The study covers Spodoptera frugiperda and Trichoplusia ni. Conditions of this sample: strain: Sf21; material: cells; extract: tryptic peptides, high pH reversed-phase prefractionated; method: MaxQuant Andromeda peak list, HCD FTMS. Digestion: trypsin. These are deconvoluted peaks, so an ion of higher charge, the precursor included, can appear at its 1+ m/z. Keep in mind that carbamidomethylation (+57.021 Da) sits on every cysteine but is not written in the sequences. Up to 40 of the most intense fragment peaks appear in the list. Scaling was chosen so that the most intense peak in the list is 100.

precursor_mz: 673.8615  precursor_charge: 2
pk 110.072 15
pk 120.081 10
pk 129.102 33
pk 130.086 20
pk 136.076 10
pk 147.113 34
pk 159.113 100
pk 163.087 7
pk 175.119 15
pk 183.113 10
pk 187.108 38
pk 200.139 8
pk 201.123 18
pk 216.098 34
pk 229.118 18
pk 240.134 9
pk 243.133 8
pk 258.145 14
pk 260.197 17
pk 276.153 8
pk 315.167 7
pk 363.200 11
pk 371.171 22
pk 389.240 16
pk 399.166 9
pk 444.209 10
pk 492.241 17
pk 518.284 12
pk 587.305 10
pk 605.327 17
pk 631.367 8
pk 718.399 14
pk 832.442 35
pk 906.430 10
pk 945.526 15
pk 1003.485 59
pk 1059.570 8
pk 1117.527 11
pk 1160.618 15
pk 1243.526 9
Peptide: SVTNINSLELEK
Estimated confidence: 0.99
Precursor error: -0.3 ppm
Explained intensity: 62%
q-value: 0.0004
Precursor neutral mass: 1345.708 Da
Order not shown by the fragments: S1-V2
Ion assignments: y1-H2O (129.102) | y1-NH3 (130.086) | y1 (147.113) | a2 (159.113) | internal VT-H2O (183.113) | b2 (187.108) | internal VT (201.123) | internal TN (216.098) | internal LE (243.133) | y2-H2O (258.145) | y2 (276.153) | internal VTN (315.167) | y3 (389.240) | internal NSLE (444.209) | y4 (518.284) | y5 (631.367) | y6 (718.399) | y7 (832.442) | y8 (945.526) | y9 (1059.570) | y10 (1160.618)